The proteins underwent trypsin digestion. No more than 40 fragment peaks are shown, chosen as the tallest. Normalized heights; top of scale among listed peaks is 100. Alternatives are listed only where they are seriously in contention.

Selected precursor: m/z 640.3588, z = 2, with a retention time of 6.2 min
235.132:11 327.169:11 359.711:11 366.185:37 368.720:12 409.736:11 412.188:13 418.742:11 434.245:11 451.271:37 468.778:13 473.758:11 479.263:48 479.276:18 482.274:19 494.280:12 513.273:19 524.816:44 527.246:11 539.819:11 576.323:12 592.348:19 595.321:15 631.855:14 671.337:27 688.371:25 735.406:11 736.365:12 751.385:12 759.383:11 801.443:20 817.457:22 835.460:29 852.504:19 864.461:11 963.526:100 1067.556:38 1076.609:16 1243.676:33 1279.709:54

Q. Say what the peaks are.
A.
  451.271 a4
  473.758 b8-NH3++
  479.263 b4
  482.274 b8++
  592.348 b5
  671.337 y6-NH3
  688.371 y6
  801.443 y7
  817.457 b7-H2O
  835.460 b7
  963.526 b8
  1067.556 y9
  1076.609 b9
  1279.709 p

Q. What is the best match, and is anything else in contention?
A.
1) LVEHIKDQIGQ, 99%

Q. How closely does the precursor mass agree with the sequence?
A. The m/z should be 640.3539 in theory, so the error is +7.7 ppm.

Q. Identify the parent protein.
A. Enhancer of rudimentary homolog (PBK173_000090400, A0A113R3S5), residues 95 to 105.